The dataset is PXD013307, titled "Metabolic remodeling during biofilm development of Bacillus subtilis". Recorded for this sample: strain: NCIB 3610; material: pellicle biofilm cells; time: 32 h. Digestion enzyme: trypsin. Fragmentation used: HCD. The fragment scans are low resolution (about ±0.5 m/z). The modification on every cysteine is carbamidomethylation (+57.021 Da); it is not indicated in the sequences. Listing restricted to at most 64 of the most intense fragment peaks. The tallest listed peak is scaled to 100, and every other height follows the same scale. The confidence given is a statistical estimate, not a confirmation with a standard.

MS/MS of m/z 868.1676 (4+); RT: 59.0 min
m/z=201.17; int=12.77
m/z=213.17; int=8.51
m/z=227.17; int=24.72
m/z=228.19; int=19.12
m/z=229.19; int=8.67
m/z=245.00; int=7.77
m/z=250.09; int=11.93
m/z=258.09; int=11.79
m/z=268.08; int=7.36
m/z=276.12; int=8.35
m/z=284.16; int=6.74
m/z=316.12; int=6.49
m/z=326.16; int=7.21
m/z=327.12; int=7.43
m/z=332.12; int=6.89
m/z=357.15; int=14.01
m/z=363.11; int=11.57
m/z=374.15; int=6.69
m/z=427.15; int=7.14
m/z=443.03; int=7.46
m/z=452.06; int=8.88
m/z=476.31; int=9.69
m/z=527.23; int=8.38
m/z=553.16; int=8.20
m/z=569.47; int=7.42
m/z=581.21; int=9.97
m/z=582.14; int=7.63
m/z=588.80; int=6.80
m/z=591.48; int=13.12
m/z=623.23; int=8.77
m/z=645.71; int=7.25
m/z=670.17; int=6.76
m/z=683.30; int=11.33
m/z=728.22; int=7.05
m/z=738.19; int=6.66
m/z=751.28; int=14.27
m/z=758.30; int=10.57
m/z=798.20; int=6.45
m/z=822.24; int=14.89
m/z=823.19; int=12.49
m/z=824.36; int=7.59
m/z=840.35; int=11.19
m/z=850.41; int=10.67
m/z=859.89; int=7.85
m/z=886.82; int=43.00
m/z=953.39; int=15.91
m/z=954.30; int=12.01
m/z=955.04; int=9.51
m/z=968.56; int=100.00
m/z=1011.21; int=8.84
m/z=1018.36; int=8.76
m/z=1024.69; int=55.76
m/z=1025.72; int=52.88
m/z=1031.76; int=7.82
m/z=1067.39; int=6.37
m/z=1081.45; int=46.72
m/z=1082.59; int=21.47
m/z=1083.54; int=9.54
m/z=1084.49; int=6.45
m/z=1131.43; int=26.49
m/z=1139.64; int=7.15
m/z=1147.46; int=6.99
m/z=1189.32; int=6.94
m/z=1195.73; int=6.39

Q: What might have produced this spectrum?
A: ISNHEFSICMRPNQGYLIVQEMAQM[+15.9949]LSEK 98%

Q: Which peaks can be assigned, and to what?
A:
- 201.17: b(2)
- 258.09: y(2)-H2O
- 276.12: y(2)
- 363.11: y(3)
- 452.06: b(4)
- 476.31: y(4)
- 581.21: b(5)
- 591.48: b(15) 3+
- 623.23: y(5)
- 683.30: b(17) 3+
- 728.22: b(6)
- 751.28: y(6)
- 798.20: b(7)-NH3
- 822.24: y(7)
- 850.41: y(14) 2+
- 886.82: b(15) 2+
- 953.39: y(8)
- 954.30: y(8) 13C
- 1024.69: b(17) 2+
- 1081.45: b(18) 2+

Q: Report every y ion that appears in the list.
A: y2, y3, y4, y5, y6, y7, y8 and y14.

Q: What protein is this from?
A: Cyclo(L-leucyl-L-leucyl) synthase (yvmC, O34351), residues 214 to 242.